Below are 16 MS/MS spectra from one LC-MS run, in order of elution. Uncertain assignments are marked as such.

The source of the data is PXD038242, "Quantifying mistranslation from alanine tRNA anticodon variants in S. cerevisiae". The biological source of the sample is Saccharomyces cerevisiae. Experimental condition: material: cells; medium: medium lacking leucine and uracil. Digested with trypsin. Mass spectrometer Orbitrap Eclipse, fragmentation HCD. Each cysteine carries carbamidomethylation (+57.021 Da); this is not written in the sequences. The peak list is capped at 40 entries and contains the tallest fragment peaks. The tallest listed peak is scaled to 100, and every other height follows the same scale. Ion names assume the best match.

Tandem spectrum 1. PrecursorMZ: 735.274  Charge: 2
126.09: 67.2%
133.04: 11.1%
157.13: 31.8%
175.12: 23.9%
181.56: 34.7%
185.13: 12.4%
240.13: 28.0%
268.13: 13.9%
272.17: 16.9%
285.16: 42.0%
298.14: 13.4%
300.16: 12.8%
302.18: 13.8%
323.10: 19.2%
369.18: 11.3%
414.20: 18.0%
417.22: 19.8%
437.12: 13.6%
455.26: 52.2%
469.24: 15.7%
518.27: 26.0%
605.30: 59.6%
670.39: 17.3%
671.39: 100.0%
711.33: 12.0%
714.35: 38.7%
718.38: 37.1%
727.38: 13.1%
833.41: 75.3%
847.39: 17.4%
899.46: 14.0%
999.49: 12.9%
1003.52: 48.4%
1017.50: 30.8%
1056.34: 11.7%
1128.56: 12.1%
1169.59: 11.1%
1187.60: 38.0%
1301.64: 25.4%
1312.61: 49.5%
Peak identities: Imm-C(cam) 133.04; a2+ 157.13; b2+ 185.13; b3+ 300.16; y3+ 323.10; b4+ 414.20; b7+ 711.33; y9+ 1056.34
Proposed sequence: AIDNPEACEM[+15.9949]CSG (0.85); or none of these (0.15)
PTMs: oxidation on M10 | Explained intensity: 11% | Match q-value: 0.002 | Residues whose order the peaks leave open: A1-I2, P5-A7, C8-M10, C11-G13

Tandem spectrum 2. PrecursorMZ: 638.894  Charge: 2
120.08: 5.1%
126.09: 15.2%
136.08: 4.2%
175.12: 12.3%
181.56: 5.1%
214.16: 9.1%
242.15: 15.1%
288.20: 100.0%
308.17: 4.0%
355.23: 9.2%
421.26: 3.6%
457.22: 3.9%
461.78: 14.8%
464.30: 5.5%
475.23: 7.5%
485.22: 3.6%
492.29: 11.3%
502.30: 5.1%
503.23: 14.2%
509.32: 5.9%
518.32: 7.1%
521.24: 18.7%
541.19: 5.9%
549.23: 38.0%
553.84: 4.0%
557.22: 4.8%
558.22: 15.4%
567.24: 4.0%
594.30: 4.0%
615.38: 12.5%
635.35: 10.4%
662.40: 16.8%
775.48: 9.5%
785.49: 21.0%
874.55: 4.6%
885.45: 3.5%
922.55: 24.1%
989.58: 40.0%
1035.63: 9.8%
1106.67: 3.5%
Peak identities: Imm-K(ac)-NH3 126.09; y1+ 175.12; a2+ 214.16; b2+ 242.15; y2+ 288.20; internal HK[+42.0106] 308.17; b3+ 355.23; internal IHK[+42.0106] 421.26; y7++ 461.78; a4+ 464.30; b4+ 492.29; y4+ 502.30; y8-H2O++ 509.32; y8++ 518.32; y9++ 553.84; y5+ 615.38; b5+ 662.40; b6+ 775.48; y6+ 785.49; b7+ 874.55; y7+ 922.55; b8+ 989.58; y8+ 1035.63; y9+ 1106.67
Proposed sequence: K[+42.0106]AIHK[+42.0106]IVDIR (0.90)
PTMs: acetylation on K1 and acetylation on K5 | Explained intensity: 71% | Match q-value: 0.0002 | Residues whose order the peaks leave open: none

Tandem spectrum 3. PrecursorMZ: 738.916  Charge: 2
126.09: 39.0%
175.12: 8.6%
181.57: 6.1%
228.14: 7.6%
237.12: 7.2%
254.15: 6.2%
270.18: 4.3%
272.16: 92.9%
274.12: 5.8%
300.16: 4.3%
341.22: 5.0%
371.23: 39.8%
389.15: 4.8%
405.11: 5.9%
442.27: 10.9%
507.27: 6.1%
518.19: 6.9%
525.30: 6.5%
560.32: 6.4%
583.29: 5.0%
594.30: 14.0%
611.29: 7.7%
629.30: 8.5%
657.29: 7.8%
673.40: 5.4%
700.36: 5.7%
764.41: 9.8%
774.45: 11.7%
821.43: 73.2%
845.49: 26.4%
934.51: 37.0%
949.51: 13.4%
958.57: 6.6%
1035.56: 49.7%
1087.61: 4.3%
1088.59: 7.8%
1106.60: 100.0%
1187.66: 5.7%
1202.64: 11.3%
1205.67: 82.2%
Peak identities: Imm-K(ac)-NH3 126.09; y1+ 175.12; internal GK[+42.0106] 228.14; b2-H2O+ 254.15; internal K[+42.0106]V 270.18; b2+ 272.16; internal K[+42.0106]VA 341.22; b3+ 371.23; b4+ 442.27; y4+ 507.27; b5-H2O+ 525.30; y5+ 594.30; y6+ 764.41; y7+ 821.43; y8+ 934.51; y9+ 1035.56; y10-H2O+ 1088.59; y10+ 1106.60; y11-H2O+ 1187.66; y11+ 1205.67
Proposed sequence: TK[+42.0106]VATLGK[+42.0106]SGFQR (0.90)
PTMs: acetylation on K2 and acetylation on K8 | Explained intensity: 79% | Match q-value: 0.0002 | Residues whose order the peaks leave open: T1-K2, G10-Q12

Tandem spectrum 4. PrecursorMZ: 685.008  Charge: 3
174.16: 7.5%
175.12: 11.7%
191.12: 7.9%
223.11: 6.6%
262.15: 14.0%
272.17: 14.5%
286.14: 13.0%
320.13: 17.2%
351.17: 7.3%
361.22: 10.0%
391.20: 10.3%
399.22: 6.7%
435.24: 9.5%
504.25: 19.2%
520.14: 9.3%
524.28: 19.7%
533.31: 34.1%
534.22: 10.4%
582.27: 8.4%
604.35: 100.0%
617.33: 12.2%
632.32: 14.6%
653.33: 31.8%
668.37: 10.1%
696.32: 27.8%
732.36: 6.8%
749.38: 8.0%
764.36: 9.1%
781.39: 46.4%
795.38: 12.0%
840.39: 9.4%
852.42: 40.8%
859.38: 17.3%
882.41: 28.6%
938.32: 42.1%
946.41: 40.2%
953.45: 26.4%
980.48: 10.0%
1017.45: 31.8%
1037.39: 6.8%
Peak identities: y1+ 175.12; a2+ 191.12; y2+ 262.15; y3+ 361.22; y6++ 391.20; internal DK[+42.0106]I 399.22; b4+ 504.25; y4+ 524.28; b5+ 617.33; y5+ 653.33; b6+ 732.36; y6-NH3+ 764.36; y6+ 781.39; y7+ 852.42; y8+ 980.48
Proposed sequence: FADK[+42.0106]IDK[+42.0106]GNQAQEYVSR (0.85); or none of these (0.15)
PTMs: acetylation on K4 and acetylation on K7 | Explained intensity: 33% | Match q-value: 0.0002 | Residues whose order the peaks leave open: F1-K4, K7-N9

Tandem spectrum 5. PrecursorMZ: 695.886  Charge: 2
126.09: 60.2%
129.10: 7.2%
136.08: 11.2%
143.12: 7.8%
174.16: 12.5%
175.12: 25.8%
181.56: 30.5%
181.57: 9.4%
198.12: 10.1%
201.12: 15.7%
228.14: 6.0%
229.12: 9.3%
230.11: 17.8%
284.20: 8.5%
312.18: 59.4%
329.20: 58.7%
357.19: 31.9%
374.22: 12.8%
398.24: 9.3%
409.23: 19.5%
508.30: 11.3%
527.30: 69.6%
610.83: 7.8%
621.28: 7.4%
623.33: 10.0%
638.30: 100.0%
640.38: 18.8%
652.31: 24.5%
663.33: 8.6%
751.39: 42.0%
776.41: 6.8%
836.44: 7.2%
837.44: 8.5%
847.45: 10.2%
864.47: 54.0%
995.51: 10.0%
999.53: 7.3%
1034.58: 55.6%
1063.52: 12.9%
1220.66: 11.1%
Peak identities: Imm-K(ac)-NH3 126.09; a1+ 143.12; y1+ 175.12; internal K[+42.0106]L 284.20; y2+ 312.18; a2+ 329.20; b2+ 357.19; b3+ 527.30; y9++ 610.83; y5-NH3+ 621.28; y5+ 638.30; b4+ 640.38; y6+ 751.39; y7-NH3+ 847.45; y7+ 864.47; y8+ 1034.58; y9+ 1220.66
Proposed sequence: K[+42.0106]WK[+42.0106]LLPNDHR (0.90)
PTMs: acetylation on K1 and acetylation on K3 | Explained intensity: 69% | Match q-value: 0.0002 | Residues whose order the peaks leave open: P6-D8

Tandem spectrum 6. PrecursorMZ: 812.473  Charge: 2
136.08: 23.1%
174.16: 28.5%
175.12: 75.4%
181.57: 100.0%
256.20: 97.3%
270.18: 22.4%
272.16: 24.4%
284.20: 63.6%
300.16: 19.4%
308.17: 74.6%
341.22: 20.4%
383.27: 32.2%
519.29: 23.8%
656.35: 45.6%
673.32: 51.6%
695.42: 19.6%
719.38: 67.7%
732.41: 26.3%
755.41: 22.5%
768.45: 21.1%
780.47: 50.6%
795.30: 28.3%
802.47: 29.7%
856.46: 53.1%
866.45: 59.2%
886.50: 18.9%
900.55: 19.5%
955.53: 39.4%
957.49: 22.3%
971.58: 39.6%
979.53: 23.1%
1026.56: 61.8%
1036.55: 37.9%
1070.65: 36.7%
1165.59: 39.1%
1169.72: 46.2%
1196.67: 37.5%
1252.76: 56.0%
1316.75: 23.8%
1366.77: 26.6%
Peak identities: y1+ 175.12; b2+ 308.17; precursor-CH4SO++ 780.47; y7+ 900.55; y8+ 971.58; y9+ 1070.65; y10+ 1169.72; y11-CH4SO+ 1252.76; y11+ 1316.75
Proposed sequence: K[+42.0106]HM[+15.9949]VVALK[+42.0106]ELSIR (0.90)
PTMs: acetylation on K1, oxidation on M3 and acetylation on K8 | Explained intensity: 26% | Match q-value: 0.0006 | Residues whose order the peaks leave open: K1-H2, L7-I12

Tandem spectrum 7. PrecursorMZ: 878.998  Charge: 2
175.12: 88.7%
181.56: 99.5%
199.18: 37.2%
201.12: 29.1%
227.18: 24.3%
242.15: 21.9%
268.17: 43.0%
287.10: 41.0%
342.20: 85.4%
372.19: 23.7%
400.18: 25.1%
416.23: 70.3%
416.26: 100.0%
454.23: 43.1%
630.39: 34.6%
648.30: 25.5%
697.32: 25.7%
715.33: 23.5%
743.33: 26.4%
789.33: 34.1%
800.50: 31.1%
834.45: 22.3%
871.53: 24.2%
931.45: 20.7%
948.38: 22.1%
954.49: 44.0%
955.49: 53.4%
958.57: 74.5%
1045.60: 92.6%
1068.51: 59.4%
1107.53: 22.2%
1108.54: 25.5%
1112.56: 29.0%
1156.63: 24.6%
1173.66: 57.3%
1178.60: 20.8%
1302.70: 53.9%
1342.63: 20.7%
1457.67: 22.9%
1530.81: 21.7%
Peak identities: y1+ 175.12; a2+ 199.18; b2+ 227.18; internal AK[+42.0106] 242.15; b3+ 342.20; y3+ 416.26; y5+ 630.39; y6+ 800.50; y7+ 871.53; y8+ 958.57; y9+ 1045.60; y10-NH3+ 1156.63; y10+ 1173.66; y11+ 1302.70; y13+ 1530.81
Proposed sequence: LLDLEQSSAK[+42.0106]TLAK[+42.0106]R (0.90)
PTMs: acetylation on K10 and acetylation on K14 | Explained intensity: 47% | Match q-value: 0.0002 | Residues whose order the peaks leave open: T11-L12, A13-K14

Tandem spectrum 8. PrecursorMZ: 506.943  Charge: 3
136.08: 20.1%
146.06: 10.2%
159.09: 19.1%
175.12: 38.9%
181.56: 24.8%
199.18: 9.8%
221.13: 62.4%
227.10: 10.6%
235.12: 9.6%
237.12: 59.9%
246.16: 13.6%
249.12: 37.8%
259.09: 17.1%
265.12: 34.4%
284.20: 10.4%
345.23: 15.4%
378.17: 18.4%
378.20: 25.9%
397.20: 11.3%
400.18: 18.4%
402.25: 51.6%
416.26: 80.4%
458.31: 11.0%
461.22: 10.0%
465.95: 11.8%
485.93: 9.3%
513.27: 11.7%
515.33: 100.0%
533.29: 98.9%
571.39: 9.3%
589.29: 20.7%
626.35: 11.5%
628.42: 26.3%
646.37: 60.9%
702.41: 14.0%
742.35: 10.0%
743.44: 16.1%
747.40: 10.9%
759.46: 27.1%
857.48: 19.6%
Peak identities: Imm-W 159.09; y1+ 175.12; y2+ 345.23; y3+ 402.25; y4+ 533.29; y5+ 646.37; b7-H2O+ 742.35; y6+ 759.46
Proposed sequence: TSWAGSK[+42.0106]LIMGK[+42.0106]R (0.90)
PTMs: acetylation on K7 and acetylation on K12 | Explained intensity: 30% | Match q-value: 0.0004 | Residues whose order the peaks leave open: T1-K7

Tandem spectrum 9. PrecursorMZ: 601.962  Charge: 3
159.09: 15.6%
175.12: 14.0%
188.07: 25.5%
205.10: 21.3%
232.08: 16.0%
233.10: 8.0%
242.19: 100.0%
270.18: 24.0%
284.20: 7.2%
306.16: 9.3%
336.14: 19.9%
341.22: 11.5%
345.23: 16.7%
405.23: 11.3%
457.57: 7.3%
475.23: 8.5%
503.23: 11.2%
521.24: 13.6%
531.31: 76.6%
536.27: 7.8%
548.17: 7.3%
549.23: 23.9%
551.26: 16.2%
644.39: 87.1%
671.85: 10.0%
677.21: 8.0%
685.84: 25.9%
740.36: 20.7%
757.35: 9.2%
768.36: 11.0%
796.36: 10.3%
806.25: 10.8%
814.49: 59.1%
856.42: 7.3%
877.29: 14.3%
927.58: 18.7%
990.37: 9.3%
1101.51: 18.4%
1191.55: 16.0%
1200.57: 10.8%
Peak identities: Imm-W 159.09; y1+ 175.12; a2+ 233.10; internal LK[+42.0106] 284.20; y2+ 345.23; y3+ 531.31; b5+ 548.17; y4+ 644.39; b6+ 677.21; b7+ 806.25; y5+ 814.49; b8+ 877.29; y6+ 927.58; b9+ 990.37
Proposed sequence: MEDGDEEALK[+42.0106]IWK[+42.0106]R (0.90)
PTMs: acetylation on K10 and acetylation on K13 | Explained intensity: 43% | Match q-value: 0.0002 | Residues whose order the peaks leave open: M1-D5

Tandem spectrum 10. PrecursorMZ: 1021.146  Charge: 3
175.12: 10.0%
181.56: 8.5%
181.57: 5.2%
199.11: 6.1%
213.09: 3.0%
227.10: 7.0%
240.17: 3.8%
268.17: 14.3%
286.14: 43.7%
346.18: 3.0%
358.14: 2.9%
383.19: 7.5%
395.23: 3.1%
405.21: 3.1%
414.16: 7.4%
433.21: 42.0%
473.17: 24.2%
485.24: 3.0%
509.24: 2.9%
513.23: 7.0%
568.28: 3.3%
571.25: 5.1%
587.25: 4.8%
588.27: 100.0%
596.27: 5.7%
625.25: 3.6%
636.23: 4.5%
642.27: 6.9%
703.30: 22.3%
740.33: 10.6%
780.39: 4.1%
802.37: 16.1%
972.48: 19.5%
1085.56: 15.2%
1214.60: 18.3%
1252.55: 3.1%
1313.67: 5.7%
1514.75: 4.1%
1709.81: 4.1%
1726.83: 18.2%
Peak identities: y1+ 175.12; internal PE-CO 199.11; internal DP 213.09; internal PE 227.10; internal PK[+42.0106]-CO 240.17; internal PK[+42.0106] 268.17; b2+ 286.14; internal PEM 358.14; internal DPK[+42.0106] 383.19; a3+ 405.21; internal PDSN 414.16; b3+ 433.21; internal PEMD 473.17; internal PDSNV 513.23; a4+ 568.28; y5-NH3+ 571.25; y5+ 588.27; b4+ 596.27; internal PDSNVE 642.27; y6+ 703.30; internal PEMDPK[+42.0106] 740.33; y7+ 802.37; y8+ 972.48; y9+ 1085.56; y10+ 1214.60; y11+ 1313.67; y13+ 1514.75; y15-NH3+ 1709.81; y15+ 1726.83
Proposed sequence: DK[+42.0106]FYPEMDPK[+42.0106]PDSNVEIK[+42.0106]VDPNSDR (0.90)
PTMs: acetylation on K2, acetylation on K10 and acetylation on K18 | Explained intensity: 91% | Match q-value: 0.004 | Residues whose order the peaks leave open: D1-K2, P5-K10, P11-D12, S13-N14, P21-D24

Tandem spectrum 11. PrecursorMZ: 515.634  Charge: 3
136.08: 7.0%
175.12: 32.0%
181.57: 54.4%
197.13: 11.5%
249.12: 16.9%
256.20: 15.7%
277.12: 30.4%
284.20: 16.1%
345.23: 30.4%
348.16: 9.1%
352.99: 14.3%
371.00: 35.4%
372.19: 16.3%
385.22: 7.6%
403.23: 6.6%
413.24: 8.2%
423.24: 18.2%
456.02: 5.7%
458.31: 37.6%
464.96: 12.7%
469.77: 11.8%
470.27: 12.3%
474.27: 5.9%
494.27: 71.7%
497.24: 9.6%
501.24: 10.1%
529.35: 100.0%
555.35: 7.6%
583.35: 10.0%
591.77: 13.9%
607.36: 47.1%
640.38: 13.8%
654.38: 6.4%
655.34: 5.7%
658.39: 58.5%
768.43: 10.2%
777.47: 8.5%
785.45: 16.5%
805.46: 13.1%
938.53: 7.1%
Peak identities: y1+ 175.12; a2+ 256.20; b2+ 284.20; b3+ 413.24; y3+ 423.24; b8++ 469.77; b4+ 470.27; y4+ 494.27; a5+ 555.35; b5+ 583.35; y5+ 607.36; b6+ 654.38; b7+ 768.43; y6+ 777.47; b8+ 938.53
Proposed sequence: K[+42.0106]LEGLANK[+42.0106]LATFR (0.90)
PTMs: acetylation on K1 and acetylation on K8 | Explained intensity: 34% | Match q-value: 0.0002 | Residues whose order the peaks leave open: K1-L2, T11-F12

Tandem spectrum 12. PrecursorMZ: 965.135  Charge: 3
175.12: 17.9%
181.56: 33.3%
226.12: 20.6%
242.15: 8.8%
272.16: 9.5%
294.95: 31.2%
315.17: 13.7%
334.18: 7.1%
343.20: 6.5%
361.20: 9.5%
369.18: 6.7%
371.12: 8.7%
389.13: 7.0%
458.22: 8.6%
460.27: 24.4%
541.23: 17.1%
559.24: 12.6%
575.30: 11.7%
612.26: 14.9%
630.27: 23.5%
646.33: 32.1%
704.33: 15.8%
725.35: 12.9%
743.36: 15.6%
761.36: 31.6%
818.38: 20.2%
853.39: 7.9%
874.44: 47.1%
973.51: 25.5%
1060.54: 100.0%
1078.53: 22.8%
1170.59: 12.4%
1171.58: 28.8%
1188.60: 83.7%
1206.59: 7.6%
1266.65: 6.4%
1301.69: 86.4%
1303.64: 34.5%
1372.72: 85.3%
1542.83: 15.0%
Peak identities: y1+ 175.12; b3+ 315.17; y7+ 704.33; y8+ 818.38; y10+ 1078.53; y11+ 1206.59; y12+ 1303.64
Proposed sequence: NSLLYK[+42.0106]M[+15.9949]SYK[+42.0106]DFPQLFNGGQATDR (0.35); or none of these (0.65)

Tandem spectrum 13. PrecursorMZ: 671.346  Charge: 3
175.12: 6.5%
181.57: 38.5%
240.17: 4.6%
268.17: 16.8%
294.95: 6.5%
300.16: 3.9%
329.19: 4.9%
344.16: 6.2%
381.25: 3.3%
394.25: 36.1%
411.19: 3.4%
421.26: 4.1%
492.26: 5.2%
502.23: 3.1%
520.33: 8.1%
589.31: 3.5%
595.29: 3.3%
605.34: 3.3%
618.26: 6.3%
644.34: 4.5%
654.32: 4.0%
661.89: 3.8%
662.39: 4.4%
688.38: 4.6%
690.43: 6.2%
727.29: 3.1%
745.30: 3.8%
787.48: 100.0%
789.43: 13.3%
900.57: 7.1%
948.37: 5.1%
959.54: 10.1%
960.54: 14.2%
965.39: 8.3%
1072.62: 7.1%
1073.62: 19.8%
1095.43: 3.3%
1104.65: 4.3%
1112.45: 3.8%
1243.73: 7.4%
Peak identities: y1+ 175.12; internal PK[+42.0106]-CO 240.17; internal PK[+42.0106] 268.17; internal EK[+42.0106] 300.16; internal IPK[+42.0106] 381.25; y6++ 394.25; y3+ 421.26; y4+ 520.33; y5+ 690.43; b6-H2O+ 727.29; b6+ 745.30; y6+ 787.48; y7+ 900.57; b8-NH3+ 948.37; b8+ 965.39; b9-NH3+ 1095.43; y9+ 1104.65; b9+ 1112.45
Proposed sequence: SNDEEK[+42.0106]YGFIPK[+42.0106]VFVR (0.75); or [+42.0106]-SNDEEKYGFIPK[+42.0106]VFVR (0.05); or none of these (0.20)
Too few site-determining ions to place the modification firmly.

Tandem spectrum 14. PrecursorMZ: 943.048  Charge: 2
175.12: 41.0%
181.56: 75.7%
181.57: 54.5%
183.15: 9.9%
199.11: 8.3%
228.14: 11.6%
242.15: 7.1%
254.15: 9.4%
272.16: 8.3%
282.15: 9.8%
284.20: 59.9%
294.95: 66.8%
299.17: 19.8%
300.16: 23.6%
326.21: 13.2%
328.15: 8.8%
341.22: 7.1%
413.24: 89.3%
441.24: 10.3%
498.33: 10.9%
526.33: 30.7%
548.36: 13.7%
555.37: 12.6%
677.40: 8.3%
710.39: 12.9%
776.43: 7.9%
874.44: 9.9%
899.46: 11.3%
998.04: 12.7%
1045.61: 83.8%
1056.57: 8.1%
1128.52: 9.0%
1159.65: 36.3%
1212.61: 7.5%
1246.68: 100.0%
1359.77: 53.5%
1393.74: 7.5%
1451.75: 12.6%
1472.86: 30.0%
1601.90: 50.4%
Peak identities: y1+ 175.12; internal PT 199.11; internal TK[+42.0106]-H2O 254.15; internal TK[+42.0106] 272.16; internal K[+42.0106]E-H2O 282.15; b2+ 284.20; internal K[+42.0106]E 300.16; b3+ 413.24; a4+ 498.33; b4+ 526.33; y4+ 548.36; y5+ 677.40; y8+ 1045.61; y9+ 1159.65; y10+ 1246.68; y11+ 1359.77; y12+ 1472.86; y13+ 1601.90
Proposed sequence: IK[+42.0106]ELLSNPTK[+42.0106]EFLLR (0.90)
PTMs: acetylation on K2 and acetylation on K10 | Explained intensity: 63% | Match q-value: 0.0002 | Residues whose order the peaks leave open: I1-K2, P8-K10, F12-L14

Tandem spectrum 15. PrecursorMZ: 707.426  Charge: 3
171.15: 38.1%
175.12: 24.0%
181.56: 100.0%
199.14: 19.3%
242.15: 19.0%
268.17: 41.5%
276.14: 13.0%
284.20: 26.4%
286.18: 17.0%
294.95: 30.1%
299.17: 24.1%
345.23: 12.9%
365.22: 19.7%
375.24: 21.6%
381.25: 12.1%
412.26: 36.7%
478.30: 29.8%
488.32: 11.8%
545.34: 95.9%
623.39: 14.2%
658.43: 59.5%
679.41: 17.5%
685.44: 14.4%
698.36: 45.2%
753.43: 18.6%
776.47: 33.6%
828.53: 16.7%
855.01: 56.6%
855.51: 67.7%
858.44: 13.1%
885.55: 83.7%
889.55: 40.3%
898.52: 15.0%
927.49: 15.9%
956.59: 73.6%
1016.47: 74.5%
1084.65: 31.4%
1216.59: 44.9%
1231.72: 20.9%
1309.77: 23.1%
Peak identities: y1+ 175.12; internal IQ 242.15; internal PK[+42.0106] 268.17; internal FQ 276.14; b3+ 284.20; internal GIQ 299.17; internal PPK[+42.0106] 365.22; y3+ 375.24; internal PK[+42.0106]I 381.25; b4+ 412.26; internal PPK[+42.0106]I 478.30; y4+ 488.32; y5+ 545.34; y6+ 658.43; internal PPK[+42.0106]IFQ 753.43; b7+ 776.47; y7+ 828.53; y15++ 855.01; y15++ isotope 855.51; y8+ 885.55; b8+ 889.55; y9+ 956.59; y10+ 1084.65; y11+ 1231.72
Proposed sequence: IGIQPPK[+42.0106]IFQAGK[+42.0106]IGIISR (0.90)
PTMs: acetylation on K7 and acetylation on K13 | Explained intensity: 64% | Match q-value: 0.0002 | Residues whose order the peaks leave open: I1-I3, P5-K7, I17-S18

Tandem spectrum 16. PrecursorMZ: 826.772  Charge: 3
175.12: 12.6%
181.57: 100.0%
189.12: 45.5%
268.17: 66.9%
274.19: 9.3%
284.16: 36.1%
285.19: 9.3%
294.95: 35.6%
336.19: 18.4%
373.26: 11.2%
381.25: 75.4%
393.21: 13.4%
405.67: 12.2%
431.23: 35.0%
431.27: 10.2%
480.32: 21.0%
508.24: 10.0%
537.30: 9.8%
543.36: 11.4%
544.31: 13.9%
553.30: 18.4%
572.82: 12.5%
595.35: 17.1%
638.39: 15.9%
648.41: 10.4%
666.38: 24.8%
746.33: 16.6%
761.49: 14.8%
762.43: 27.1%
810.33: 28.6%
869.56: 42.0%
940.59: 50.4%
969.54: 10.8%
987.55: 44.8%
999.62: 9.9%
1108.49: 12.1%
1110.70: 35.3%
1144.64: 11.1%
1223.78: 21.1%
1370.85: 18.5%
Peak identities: y1+ 175.12; y7++ 405.67; b10++ 537.30; b11++ 572.82; y7-CH4SO+ 746.33; y7+ 810.33; y10+ 1108.49; b11+ 1144.64
Proposed sequence: VGAGK[+42.0106]STFLK[+42.0106]AILGQLPCM[+15.9949]SGSR (0.25); or none of these (0.75)